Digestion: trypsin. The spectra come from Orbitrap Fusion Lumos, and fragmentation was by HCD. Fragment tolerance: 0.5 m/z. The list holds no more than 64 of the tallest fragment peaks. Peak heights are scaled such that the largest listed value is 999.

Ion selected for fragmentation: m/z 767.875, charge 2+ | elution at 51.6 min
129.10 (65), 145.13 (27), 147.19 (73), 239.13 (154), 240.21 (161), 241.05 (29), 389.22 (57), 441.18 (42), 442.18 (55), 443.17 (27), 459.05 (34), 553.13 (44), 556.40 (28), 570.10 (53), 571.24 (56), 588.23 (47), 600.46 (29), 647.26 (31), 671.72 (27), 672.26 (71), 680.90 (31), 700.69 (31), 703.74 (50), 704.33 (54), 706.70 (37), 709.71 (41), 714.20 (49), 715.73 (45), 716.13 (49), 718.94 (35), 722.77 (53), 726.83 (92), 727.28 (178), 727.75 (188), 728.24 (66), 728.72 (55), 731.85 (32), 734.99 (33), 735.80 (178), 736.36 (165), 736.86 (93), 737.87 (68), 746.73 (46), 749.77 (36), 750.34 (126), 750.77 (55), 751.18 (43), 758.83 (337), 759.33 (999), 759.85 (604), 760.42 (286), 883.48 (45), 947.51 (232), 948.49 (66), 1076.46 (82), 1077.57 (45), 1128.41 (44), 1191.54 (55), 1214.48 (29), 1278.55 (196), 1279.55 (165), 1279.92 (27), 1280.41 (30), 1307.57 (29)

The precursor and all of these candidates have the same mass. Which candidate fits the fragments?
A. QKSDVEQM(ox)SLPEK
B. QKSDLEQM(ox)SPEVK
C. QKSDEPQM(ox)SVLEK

QKSDEPQM(ox)SVLEK, choice C. b and y ions with a match: 6 for A, 7 for B and 10 for C.

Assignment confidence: 0.99
Ions assigned: precursor-H2O++ at 759.33; precursor-NH3++ at 759.85; y8 at 947.51; y11 at 1278.55; y11 13C at 1279.55; b2-NH3 at 240.21; b2-H2O at 239.13; y9 at 1076.46; y1 at 147.19; y8 13C at 948.49; y1-H2O at 129.10; y3 at 389.22; b5-NH3 at 571.24; y10 at 1191.54; b4-NH3 at 442.18; y6-H2O at 704.33; b5 at 588.23; y9 13C at 1077.57; b10-H2O at 1128.41; b4-H2O at 441.18; b4 at 459.05